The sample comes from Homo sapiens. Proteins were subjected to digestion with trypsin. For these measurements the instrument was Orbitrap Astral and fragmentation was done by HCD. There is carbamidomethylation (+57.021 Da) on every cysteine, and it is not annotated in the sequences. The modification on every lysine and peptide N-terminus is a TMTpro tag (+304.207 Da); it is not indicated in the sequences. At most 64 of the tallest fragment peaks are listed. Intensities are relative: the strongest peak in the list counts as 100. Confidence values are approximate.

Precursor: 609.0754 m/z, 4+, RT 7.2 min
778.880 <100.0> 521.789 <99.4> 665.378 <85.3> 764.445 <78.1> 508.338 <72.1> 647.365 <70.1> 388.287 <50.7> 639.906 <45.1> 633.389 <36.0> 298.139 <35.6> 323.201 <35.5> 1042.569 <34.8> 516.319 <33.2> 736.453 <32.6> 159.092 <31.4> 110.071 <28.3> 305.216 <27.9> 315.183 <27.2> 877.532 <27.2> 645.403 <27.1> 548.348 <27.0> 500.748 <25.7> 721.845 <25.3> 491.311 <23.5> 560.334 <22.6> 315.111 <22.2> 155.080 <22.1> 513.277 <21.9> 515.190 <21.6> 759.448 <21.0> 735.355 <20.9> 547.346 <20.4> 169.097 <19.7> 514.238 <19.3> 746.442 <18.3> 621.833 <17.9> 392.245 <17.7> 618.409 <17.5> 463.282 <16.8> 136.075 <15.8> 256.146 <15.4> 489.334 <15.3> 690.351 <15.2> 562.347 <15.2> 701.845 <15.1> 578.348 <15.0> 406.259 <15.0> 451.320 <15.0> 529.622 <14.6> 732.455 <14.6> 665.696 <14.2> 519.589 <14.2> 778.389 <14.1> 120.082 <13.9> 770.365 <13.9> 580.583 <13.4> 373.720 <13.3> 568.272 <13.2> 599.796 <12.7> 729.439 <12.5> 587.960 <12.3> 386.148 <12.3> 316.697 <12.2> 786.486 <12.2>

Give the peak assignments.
{"y11(2+)": 778.880, "y6(2+)": 521.789, "b4": 665.378, "b5": 764.445, "y2": 508.338, "b4-18": 647.365, "internal AEP": 298.139, "y3(2+)": 323.201, "y6": 1042.569, "a5": 736.453, "immonium W": 159.092, "immonium H": 110.071, "tag ion": 305.216, "b6": 877.532, "y3": 645.403, "y10-17(2+)": 721.845, "b2": 491.311, "b3-18": 560.334, "internal PGC": 315.111, "internal PG": 155.080, "y6-17(2+)": 513.277, "internal PGCAE": 515.190, "y4": 759.448, "b5-18": 746.442, "y8(2+)": 621.833, "b1": 392.245, "y9(2+)": 701.845, "b3": 578.348, "y1": 451.320, "y11(3+)": 519.589, "y11-17(2+)": 770.365, "internal PGCA": 386.148}

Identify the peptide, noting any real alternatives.
* SVSSVLPGCAEPWNHGK: 0.99

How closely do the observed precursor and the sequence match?
The computed m/z is 609.0765; the error is therefore -1.8 ppm.